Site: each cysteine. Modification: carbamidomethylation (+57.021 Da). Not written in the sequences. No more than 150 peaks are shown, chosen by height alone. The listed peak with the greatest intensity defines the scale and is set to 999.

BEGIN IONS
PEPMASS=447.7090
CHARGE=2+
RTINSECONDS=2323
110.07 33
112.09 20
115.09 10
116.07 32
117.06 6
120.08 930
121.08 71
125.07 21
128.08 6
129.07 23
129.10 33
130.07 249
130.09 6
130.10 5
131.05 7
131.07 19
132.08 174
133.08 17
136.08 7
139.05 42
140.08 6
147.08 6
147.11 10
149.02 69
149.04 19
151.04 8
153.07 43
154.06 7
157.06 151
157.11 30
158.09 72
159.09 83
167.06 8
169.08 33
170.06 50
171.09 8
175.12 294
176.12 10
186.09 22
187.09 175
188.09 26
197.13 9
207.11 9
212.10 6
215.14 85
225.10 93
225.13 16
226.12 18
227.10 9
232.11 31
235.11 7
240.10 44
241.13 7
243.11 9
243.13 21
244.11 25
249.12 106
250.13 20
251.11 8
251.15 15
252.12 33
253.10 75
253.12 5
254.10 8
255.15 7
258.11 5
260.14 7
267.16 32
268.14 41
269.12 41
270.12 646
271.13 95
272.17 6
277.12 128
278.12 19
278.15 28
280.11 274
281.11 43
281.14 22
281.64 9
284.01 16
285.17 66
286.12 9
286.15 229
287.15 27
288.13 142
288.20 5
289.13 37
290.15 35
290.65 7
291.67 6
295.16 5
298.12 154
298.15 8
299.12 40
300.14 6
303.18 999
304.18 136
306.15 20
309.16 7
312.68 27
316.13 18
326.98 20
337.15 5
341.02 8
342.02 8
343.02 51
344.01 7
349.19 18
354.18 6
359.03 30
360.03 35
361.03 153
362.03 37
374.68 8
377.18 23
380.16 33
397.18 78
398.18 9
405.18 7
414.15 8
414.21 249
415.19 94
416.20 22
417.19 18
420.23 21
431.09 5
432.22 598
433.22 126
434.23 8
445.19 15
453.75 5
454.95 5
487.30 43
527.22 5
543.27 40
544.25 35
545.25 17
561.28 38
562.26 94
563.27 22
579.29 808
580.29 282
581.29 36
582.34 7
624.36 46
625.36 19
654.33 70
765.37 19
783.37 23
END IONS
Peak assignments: [(112.09, "R-NH3 immonium"), (120.08, "F immonium"), (121.08, "F immonium 13C"), (157.11, "y1-H2O"), (158.09, "y1-NH3"), (159.09, "W immonium"), (175.12, "y1"), (176.12, "y1 13C"), (240.10, "int. EQ-H2O"), (249.12, "int. FE-CO"), (250.13, "int. FE-CO 13C"), (258.11, "int. EQ"), (277.12, "int. FE"), (278.12, "int. FE 13C"), (281.14, "y4-H2O(2+)"), (281.64, "y4-NH3(2+)"), (285.17, "y2-H2O"), (286.15, "y2-NH3"), (287.15, "y2-NH3 13C"), (288.13, "a2"), (289.13, "a2 13C"), (290.15, "y4(2+)"), (290.65, "y4(2+) 13C"), (298.12, "b2-H2O"), (299.12, "b2-H2O 13C"), (303.18, "y2"), (304.18, "y2 13C"), (316.13, "b2"), (374.68, "y5-NH3(2+)"), (405.18, "int. FEQ"), (414.21, "y3-H2O"), (415.19, "y3-NH3"), (416.20, "y3-NH3 13C"), (432.22, "y3"), (433.22, "y3 13C"), (434.23, "y3 13C2"), (445.19, "b3-H2O"), (561.28, "y4-H2O"), (562.26, "y4-NH3"), (563.27, "y4-NH3 13C"), (579.29, "y4"), (580.29, "y4 13C"), (581.29, "y4 13C2"), (765.37, "y5")]
First choice: EWFEQR
Conf.: 0.99
Calculated monoisotopic mass: 893.4032 Da
Mass error: +0.3 ppm
Bonds covered: 5 of 5
Protein match: Zinc finger E-box-binding homeobox 2 (ZEB2, O60315)
Neutral mass: 893.403 Da

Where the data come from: Sample: Homo sapiens. Enzyme used for proteolysis: trypsin. The experiment used HCD for fragmentation.